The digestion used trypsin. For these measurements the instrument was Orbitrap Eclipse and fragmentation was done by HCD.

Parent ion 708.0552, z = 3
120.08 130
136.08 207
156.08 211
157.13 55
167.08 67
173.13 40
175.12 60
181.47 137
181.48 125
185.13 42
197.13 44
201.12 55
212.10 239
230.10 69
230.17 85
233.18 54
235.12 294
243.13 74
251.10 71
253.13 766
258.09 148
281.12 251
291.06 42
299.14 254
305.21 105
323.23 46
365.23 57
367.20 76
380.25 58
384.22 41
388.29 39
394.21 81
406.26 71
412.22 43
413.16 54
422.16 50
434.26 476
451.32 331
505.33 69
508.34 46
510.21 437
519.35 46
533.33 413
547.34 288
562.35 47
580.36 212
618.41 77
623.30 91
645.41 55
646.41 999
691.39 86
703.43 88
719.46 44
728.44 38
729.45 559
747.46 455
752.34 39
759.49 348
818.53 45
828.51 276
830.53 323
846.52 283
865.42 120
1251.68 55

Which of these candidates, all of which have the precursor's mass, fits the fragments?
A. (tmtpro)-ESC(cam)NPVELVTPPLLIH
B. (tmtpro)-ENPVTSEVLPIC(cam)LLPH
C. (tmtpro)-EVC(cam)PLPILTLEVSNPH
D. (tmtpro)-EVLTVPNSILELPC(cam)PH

Answer: D

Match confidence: firm, 99%
What each peak is:
  156.08 y1
  173.13 internal TV-28
  197.13 internal VP
  201.12 internal TV
  212.10 internal PN
  230.10 internal PC(cam)-28
  235.12 y2-18
  243.13 internal LE
  253.13 y2
  258.09 internal PC(cam)
  281.12 internal PNS-18
  299.14 internal PNS
  305.21 tag ion
  406.26 a1
  412.22 internal TVPN
  413.16 y3
  434.26 b1
  505.33 a2
  510.21 y4
  533.33 b2
  618.41 a3
  623.30 y5
  646.41 b3
  719.46 a4
  729.45 b4-18
  747.46 b4
  752.34 y6
  818.53 a5
  828.51 b5-18
  846.52 b5
  865.42 y7